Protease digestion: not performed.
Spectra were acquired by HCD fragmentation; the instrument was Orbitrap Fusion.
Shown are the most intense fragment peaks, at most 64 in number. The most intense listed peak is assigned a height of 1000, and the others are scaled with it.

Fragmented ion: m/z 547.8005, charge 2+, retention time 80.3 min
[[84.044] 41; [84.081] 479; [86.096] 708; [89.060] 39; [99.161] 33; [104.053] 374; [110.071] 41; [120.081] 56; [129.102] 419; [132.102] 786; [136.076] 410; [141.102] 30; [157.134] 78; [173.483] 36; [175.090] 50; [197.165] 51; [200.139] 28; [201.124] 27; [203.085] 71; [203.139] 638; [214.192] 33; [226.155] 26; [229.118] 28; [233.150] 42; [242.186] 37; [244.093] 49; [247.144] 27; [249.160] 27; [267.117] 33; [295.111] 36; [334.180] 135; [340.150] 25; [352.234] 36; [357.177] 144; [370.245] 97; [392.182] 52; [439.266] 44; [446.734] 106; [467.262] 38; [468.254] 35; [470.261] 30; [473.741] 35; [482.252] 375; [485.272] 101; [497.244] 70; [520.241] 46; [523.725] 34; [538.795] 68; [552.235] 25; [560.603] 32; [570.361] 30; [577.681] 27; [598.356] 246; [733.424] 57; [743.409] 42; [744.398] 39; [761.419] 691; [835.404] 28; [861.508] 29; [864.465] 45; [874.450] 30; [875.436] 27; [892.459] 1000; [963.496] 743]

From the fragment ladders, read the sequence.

Converting the precursor at m/z 547.8005 (2+) to neutral mass gives 1093.586 Da.

y ladder, starting at 19.018 for water plus a proton, read from the C-terminus:
y1 132.102: +113.084 = L/I
y2 203.139: +71.037 = A
y3 334.180: +131.041 = M
y4 497.244: +163.064 = Y
Going from the last y ion to the whole peptide (MH+): 597.35 = a stretch that the mass alone does not identify

From a start of one proton (1.007), the b ions read from the N-terminal end:
b2 242.186: +241.179 = a mass that would fit K + L/I
b3 370.245: +128.059 = Q
b4 485.272: +115.027 = D
b5 598.356: +113.084 = L/I
b6 761.419: +163.063 = Y
b7 892.459: +131.040 = M
b8 963.496: +71.037 = A
(MH+ - H2O) less the final b ion: 113.09 = L/I

Together the steps give <241.179>QDLYMAL, with each open stretch written as its mass. L stands for leucine or isoleucine, which have the same mass.

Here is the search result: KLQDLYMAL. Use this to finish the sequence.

241.179: KL, 241.179 by calculation
The peptide's calculated mass is 1093.584 Da.

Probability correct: 0.99
Labelled peaks:
84.04 → imm(Q-NH3)
84.08 → imm(K-NH3)
86.10 → imm(L/I)
104.05 → imm(M)
132.10 → y1
136.08 → imm(Y)
175.09 → MA-CO internal
201.12 → DL-CO internal
203.09 → MA internal
203.14 → y2
214.19 → a2
229.12 → DL internal
242.19 → b2
244.09 → QD internal
267.12 → YM-CO internal
295.11 → YM internal
334.18 → y3
352.23 → b3-H2O
357.18 → LQD internal
370.25 → b3
392.18 → DLY internal
446.73 → b7(2+)
467.26 → b4-H2O
470.26 → LQDL internal
473.74 → b8-NH3(2+)
482.25 → b8(2+)
485.27 → b4
497.24 → y4
520.24 → QDLY internal
538.80 → parent-H2O(2+)
570.36 → a5
598.36 → b5
733.42 → a6
743.41 → b6-H2O
744.40 → b6-NH3
761.42 → b6
835.40 → y7-H2O
864.47 → a7
874.45 → b7-H2O
875.44 → b7-NH3
892.46 → b7
963.50 → b8